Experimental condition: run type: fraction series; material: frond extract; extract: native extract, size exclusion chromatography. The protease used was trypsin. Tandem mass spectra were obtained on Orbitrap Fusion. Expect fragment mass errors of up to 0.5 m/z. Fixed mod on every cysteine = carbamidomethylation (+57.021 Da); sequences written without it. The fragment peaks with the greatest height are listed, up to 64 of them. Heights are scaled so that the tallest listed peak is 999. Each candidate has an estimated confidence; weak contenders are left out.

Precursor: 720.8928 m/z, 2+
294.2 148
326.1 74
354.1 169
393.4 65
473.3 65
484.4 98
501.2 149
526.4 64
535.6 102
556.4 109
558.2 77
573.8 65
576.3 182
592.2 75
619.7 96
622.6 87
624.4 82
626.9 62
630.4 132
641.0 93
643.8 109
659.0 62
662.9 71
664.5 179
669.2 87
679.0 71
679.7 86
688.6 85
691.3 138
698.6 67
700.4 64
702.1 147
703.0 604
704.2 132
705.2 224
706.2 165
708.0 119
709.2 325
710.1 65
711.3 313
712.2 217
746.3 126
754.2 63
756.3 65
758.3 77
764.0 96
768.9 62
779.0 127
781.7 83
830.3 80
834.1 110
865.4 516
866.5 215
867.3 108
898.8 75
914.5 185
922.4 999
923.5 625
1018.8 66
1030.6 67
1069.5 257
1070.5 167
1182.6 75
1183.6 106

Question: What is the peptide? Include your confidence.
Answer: EELFGPVLYVFK
Certainty: firm

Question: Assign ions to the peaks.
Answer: y_8 at 922.4 | y_8 iso1 at 923.5 | y_7 at 865.4 | y_9 at 1069.5 | y_7 iso1 at 866.5 | b_5 at 576.3 | b_3-H2O at 354.1 | y_9 iso1 at 1070.5 | b_4-H2O at 501.2 | y_2 at 294.2 | y_4 at 556.4 | y_9++ at 535.6 | y_5 at 669.2 | b_5-H2O at 558.2 | y_10 at 1182.6 | b_9-H2O at 1030.6 | y_3 at 393.4 | b_7-H2O at 754.2

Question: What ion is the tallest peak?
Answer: The peak at m/z 922.4 is the ion y_8, which here means the last 8 residues (GPVLYVFK), charge 1+.

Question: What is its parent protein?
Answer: aldehyde dehydrogenase (NAD(+)) (KP509_20G031600, A0A8T2SG27), residues 397 to 408.